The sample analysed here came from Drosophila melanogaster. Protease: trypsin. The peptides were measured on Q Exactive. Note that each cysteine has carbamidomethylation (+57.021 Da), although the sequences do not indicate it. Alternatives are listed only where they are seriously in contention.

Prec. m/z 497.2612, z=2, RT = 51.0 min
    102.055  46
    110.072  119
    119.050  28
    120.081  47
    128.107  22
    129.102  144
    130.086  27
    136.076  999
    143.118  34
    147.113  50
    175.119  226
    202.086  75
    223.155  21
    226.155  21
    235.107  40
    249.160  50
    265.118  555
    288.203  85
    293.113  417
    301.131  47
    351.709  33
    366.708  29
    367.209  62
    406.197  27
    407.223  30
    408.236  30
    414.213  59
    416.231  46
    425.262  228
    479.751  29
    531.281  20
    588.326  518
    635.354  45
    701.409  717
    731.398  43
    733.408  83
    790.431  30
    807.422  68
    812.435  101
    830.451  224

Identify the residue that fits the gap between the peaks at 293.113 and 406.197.
Here the gap is 113.084, a match for leucine or isoleucine (L/I) with its residue mass of 113.084.

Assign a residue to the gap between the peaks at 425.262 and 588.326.
A difference of 163.064 is observed; it matches tyrosine (Y), residue mass 163.063.

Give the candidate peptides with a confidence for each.
YELYHLR
P(correct): 99%

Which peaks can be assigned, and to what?
y1+ = 175.119, y2+ = 288.203, y3+ = 425.262, y4+ = 588.326, y5+ = 701.409, y6+ = 830.451, b2+ = 293.113, b3+ = 406.197, y3-NH3+ = 408.236, y6-H2O+ = 812.435, a2+ = 265.118, internal YH = 301.131, internal LYH = 414.213, imm E = 102.055, imm H = 110.072, imm Y = 136.076